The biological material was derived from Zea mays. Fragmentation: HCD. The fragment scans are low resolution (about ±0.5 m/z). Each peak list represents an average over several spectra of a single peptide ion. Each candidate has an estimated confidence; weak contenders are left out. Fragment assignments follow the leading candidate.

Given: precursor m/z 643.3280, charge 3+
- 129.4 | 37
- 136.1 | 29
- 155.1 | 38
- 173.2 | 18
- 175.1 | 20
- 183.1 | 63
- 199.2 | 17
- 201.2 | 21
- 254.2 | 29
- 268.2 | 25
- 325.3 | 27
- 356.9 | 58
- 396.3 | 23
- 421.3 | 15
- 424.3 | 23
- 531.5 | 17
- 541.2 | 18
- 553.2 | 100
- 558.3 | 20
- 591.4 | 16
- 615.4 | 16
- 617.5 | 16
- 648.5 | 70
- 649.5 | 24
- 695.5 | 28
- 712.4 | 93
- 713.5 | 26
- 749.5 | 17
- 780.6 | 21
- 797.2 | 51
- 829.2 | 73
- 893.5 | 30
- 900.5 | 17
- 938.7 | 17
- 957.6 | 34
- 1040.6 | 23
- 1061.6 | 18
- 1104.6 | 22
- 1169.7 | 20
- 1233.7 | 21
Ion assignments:
y10^2 or y16^3	553.2
y6	712.4
y16^2	829.2
b14-H2O^2	648.5
b2-H2O	183.1
y6^2	356.9
y9	957.6
b3-H2O	254.2
b8 or y13^2	695.5
y6 13C	713.5
y10	1104.6
b2	201.2
y11	1233.7
y15^2	780.6
y1	175.1
y4	558.3
a2	173.2
y8	900.5
y5	615.4
y11^2	617.5
y3	421.3
Shortlist:
1. LSAPGLGVEFGSTPGHVM[Oxidation]R 99%
Mods: oxidation on M18; Molecular formula: C84H134N24O26S; Explained intensity: 62%; Bond coverage: 12 of 18; Residues the ladder does not order: L1-S2, G5-V8, S12-T13, V17-M18